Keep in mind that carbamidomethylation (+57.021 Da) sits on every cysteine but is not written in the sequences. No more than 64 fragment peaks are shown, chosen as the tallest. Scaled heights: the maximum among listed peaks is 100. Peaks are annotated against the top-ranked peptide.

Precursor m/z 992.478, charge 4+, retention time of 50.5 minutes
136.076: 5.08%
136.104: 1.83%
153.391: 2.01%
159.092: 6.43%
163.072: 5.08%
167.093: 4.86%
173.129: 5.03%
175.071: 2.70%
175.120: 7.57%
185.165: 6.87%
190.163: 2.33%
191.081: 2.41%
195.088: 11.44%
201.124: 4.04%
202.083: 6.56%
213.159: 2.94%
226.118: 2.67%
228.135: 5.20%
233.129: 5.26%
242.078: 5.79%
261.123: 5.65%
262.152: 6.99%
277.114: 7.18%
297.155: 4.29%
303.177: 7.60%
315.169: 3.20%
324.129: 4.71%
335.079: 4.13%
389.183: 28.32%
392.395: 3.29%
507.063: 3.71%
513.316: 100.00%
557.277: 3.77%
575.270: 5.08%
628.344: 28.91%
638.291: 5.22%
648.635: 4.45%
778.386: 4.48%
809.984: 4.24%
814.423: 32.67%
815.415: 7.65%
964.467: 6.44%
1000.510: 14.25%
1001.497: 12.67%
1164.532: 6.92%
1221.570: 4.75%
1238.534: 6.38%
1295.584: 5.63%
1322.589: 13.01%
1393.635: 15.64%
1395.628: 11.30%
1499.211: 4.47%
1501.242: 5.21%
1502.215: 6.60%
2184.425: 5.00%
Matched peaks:
175.12  y1 +R
1000.51  y8
814.42  b14++
136.08  imm. Y
159.09  imm. W
Hits: {"MIKEGFRMLSPEHAPAEMYDIMKTCWDADPLKR": 0.60}
Observed mass: 3965.883 Da

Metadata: The sample under study is from Homo sapiens. Digestion protease: trypsin. Fragmentation = HCD.